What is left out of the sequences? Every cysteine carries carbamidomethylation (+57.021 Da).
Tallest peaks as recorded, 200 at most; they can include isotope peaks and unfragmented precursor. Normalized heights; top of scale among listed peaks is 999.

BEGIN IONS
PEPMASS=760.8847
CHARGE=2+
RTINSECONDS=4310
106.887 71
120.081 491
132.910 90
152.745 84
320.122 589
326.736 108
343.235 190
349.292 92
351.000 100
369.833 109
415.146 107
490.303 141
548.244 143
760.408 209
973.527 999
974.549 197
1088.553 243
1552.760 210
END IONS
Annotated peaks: 343.235 is y3; 490.303 is y4; 973.527 is y9; 1088.553 is y10; 320.122 is b3; 548.244 is b5; 120.081 is imm. F
Putative peptide: FGDLDPVSAEFPVK
Probability: 90%
Calculated monoisotopic mass: 1519.7559 Da; Precursor error: -0.7 ppm; Intensity explained: 67%; Bond coverage: 5 of 13; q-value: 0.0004; Precursor neutral mass: 1519.755 Da; Residues whose order the peaks leave open: F1-D3, P6-E10, P12-K14

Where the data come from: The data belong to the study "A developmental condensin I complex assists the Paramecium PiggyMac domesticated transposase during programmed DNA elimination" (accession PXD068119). Sample species: Paramecium tetraurelia. Proximity-labelled proteins separated in gel; plugs destained, reduced (DTT), alkylated (IAA), trypsin digested, ZipTip desalted; nano-LC C18 98-min gradient on Q Exactive Plus, positive mode, Top20 HCD DDA. Enzyme: trypsin.